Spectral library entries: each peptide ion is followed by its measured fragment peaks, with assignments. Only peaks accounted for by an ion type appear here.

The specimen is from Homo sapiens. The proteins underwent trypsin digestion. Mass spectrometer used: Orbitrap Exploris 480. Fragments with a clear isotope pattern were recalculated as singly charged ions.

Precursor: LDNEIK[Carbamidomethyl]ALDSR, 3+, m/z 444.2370
[158.09, 5] y1-NH3+
[175.12, 21] y1+
[201.12, 30] a2+
[229.12, 18] b2+
[262.15, 100] y2+
[359.12, 14] internal DNE
[373.71, 11] y6++
[377.18, 11] y3+
[430.25, 11] y7++
[485.27, 5] internal K[Carbamidomethyl]ALD
[490.26, 16] y4+
[494.77, 6] y8++
[551.80, 24] y9++
[561.30, 37] y5+
[600.30, 6] y10-H2O++
[600.80, 8] y10-NH3++
[609.31, 36] y10++
[746.42, 35] y6+
[859.50, 13] y7+
P(correct): 90%

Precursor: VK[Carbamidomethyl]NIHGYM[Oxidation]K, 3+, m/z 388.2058
[129.10, 100] y1-H2O+
[130.09, 33] y1-NH3+
[136.08, 15] immonium Y
[147.11, 44] y1+
[230.15, 12] y2-CH4SO+
[268.16, 8] b2-NH3+
[294.15, 22] y2+
[325.19, 9] b5++
[326.15, 11] y5++
[353.70, 11] b6++
[366.87, 25] p-CH4SO+++
[399.23, 14] b3+
[407.71, 6] y7-CH4SO++
[439.71, 12] y7++
[450.24, 28] y4-CH4SO+
[484.32, 6] a4+
[500.27, 18] y8-CH4SO++
[512.32, 8] b4+
[514.23, 27] y4+
[532.27, 18] y8++
[587.29, 12] y5-CH4SO+
[651.29, 11] y5+
P(correct): 85%
Runners-up: [Carbamidomethyl]-VKNIHGYM[Oxidation]K (5%)